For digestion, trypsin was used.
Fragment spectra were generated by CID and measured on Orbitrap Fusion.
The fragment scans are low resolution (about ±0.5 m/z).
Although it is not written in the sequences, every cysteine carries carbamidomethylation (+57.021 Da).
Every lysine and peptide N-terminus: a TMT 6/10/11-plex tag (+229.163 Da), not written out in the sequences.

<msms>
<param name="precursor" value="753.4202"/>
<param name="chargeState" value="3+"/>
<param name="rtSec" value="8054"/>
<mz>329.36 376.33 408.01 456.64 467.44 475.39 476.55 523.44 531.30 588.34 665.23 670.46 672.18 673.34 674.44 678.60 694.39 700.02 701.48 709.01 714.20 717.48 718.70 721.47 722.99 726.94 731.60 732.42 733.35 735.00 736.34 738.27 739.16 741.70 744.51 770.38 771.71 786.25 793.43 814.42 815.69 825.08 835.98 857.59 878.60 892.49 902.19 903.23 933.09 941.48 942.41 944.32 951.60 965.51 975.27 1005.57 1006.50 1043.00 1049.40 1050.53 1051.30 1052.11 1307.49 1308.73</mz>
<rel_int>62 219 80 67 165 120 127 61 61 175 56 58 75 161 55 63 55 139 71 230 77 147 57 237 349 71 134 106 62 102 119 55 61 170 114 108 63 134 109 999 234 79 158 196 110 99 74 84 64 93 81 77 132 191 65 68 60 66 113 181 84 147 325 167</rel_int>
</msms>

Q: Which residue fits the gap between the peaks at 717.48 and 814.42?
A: Gap: 96.94 | Match: proline (P) | Residue mass: 97.05

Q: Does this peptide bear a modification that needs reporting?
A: Negative.

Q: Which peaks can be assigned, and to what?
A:
| m/z | ion |
|---|---|
| 376.33 | y1 |
| 475.39 | y2 |
| 588.34 | y3 |
| 717.48 | y4 |
| 814.42 | y5 |
| 408.01 | y5++ |
| 951.60 | y6 |
| 476.55 | y6++ |
| 701.48 | y10++ |
| 793.43 | y12++ |
| 965.51 | y16++ |
| 329.36 | b1 |
| 673.34 | b5 |
| 786.25 | b6 |
| 857.59 | b7 |
| 944.32 | b8 |
| 1307.49 | b11 |
| 722.99 | b12++ |
| 771.71 | b13++ |
| 835.98 | b14++ |
| 892.49 | b15++ |
| 933.09 | b16-H2O++ |
| 674.44 | b5 M+1 |

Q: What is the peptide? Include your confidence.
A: VTGGEIASTFDHPELVK [99%]

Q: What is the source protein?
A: T-complex protein 1 subunit beta (CCT2, P78371), residues 326 to 342.

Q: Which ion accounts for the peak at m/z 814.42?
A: The peak at m/z 814.42 comes from y5, that is, the last 5 residues (PELVK), charge 1+.

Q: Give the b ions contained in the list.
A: b1, b5, b6, b7, b8, b11, b12, b13, b14 and b15.